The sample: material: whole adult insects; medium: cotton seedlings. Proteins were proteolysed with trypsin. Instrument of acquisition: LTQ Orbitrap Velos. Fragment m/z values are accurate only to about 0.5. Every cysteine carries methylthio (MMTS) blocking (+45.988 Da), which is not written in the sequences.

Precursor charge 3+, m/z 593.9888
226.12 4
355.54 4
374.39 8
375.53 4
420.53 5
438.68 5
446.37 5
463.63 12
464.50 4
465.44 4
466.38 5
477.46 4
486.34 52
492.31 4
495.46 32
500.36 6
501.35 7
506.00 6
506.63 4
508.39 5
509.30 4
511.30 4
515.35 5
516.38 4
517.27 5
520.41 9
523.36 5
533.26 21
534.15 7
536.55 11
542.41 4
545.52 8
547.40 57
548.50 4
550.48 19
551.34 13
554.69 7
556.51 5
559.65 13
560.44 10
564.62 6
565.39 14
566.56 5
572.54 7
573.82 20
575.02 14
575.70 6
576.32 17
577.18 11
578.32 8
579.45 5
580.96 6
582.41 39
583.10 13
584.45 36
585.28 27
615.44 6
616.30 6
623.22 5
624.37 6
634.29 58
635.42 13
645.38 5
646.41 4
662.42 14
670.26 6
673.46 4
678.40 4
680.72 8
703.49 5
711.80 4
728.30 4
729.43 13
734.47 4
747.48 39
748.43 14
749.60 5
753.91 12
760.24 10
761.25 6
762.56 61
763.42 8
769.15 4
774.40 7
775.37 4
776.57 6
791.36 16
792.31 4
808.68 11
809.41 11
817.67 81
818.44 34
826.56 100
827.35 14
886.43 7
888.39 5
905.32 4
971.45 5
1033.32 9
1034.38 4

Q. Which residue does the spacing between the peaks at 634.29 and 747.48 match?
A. The residue mass of leucine or isoleucine (L/I) is 113.08, which matches the gap of 113.19.

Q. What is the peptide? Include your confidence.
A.
  KQYLEENKITSALDK (confident, 99%)

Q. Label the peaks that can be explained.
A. y6+ = 634.29, y7+ = 747.48, y9++ = 495.46, y10++ = 559.65, y13++ = 762.56, y14++ = 826.56, b5+ = 662.42, b6+ = 791.36, b7+ = 905.32, b8++ = 517.27, b9++ = 573.82, b13++ = 760.24, b14++ = 817.67, y7-H2O+ = 729.43, y5+ or b4+ = 533.26, y6+ isotope = 635.42, y7+ isotope = 748.43, b6+ isotope = 792.31

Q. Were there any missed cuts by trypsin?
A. 2 skipped, after K1 and K8.